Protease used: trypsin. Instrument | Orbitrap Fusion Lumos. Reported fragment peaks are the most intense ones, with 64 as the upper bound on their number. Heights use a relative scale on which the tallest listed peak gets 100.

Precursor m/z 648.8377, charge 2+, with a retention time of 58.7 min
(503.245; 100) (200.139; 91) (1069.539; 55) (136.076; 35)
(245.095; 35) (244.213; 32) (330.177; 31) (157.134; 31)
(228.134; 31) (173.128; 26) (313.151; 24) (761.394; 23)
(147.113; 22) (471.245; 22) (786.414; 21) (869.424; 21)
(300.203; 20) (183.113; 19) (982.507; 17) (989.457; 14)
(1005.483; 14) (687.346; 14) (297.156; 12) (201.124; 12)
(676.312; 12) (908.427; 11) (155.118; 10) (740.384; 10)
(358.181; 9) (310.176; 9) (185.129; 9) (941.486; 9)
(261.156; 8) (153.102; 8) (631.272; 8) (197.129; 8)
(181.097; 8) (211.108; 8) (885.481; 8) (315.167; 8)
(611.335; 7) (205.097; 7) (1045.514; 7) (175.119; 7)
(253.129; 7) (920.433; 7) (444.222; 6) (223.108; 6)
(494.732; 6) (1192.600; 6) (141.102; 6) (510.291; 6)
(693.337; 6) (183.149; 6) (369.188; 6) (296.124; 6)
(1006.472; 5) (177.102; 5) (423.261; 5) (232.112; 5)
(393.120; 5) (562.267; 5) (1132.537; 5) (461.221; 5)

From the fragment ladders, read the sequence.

The precursor ion at m/z 648.8377 carries charge 2+, so its neutral mass is 1295.661 Da.

y series, C-terminal residue first, counted from water plus a proton (19.018):
y1 147.113: +128.095 = K
y2 310.176: +163.063 = Y
y3 423.261: +113.085 = L/I
y4 510.291: +87.030 = S
y5 611.335: +101.044 = T
y6 740.384: +129.049 = E
y7 869.424: +129.040 = E
y8 982.507: +113.083 = L/I
y9 1069.539: +87.032 = S
Last y -> MH+ (whole peptide): 227.13 = a gap that may be A + R, or L/I + N, or Q + V (this step gives no order)

b series, reading in from the N-terminus, initial value a proton (1.007):
b2 228.134: +227.127 = a gap that may be A + R, or L/I + N, or Q + V (this step gives no order)
b3 315.167: +87.033 = S

The steps fix [227.127 Da]SLEETSLYK, where a mass stands for residues that they leave open. Each L may be isoleucine.

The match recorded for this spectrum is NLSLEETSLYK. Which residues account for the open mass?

NL weighs 227.127, for the gap of 227.127.
The peptide's calculated mass is 1295.661 Da.

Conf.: firm, 99%
Ion assignments:
136.076: imm(Y)
147.113: y1
200.139: a2
211.108: b2-17
228.134: b2
297.156: b3-18
310.176: y2
315.167: b3
423.261: y3
510.291: y4
611.335: y5
740.384: y6
869.424: y7
982.507: y8
1069.539: y9
Looks chimeric with: YSC[Carbamidomethyl]VVTTFYR, 2+, precursor 648.31. Ions: y1 175.119, y5 687.346, y6 786.414, y7 885.481, y8 1045.514